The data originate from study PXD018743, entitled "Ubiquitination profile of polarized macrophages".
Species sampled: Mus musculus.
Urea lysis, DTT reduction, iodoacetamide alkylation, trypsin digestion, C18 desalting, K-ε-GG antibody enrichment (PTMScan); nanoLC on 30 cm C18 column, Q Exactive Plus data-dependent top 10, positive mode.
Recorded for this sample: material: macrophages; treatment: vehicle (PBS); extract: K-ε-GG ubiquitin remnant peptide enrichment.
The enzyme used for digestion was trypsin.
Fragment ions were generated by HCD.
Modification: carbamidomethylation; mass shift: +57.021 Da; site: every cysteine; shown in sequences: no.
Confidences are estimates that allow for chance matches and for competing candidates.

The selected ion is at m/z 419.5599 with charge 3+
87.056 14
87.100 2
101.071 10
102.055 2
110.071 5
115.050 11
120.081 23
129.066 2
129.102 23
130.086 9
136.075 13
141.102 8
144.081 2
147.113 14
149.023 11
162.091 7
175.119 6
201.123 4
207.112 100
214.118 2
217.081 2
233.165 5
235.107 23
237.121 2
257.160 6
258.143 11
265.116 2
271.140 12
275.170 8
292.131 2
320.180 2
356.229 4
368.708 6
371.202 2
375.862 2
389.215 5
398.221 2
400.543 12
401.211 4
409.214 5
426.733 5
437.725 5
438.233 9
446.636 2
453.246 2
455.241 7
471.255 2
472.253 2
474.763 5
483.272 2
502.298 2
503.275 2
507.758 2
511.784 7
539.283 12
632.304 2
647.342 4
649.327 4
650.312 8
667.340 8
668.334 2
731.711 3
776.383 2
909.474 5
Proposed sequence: SFIK[+114.0429]QTYQK
Assignment confidence: 99%
Formula: C57H89N15O17 | Matched intensity: 65% | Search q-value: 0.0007 | Protein match: Ubiquitin carboxyl-terminal hydrolase 24 (Usp24, B1AY13) | Position in protein: 642-650
Peak assignments: immonium Q = 101.071, immonium F = 120.081, y1-18 = 129.102, y1-17 = 130.086, immonium Y = 136.075, y1 = 147.113, a2 = 207.112, b2 = 235.107, TY-28 internal = 237.121, y2-18 = 257.160, y2-17 = 258.143, TY internal = 265.116, y2 = 275.170, YQ internal = 292.131, IK[+114.0429] internal = 356.229, K[+114.0429]Q internal = 371.202, b6-18(2+) = 401.211, y3 = 438.233, y6(2+) = 455.241, K[+114.0429]QT internal = 472.253, y7-17(2+) = 503.275, y7(2+) = 511.784, y4 = 539.283, y5-18 = 649.327, y5-17 = 650.312, y5 = 667.340, y6 = 909.474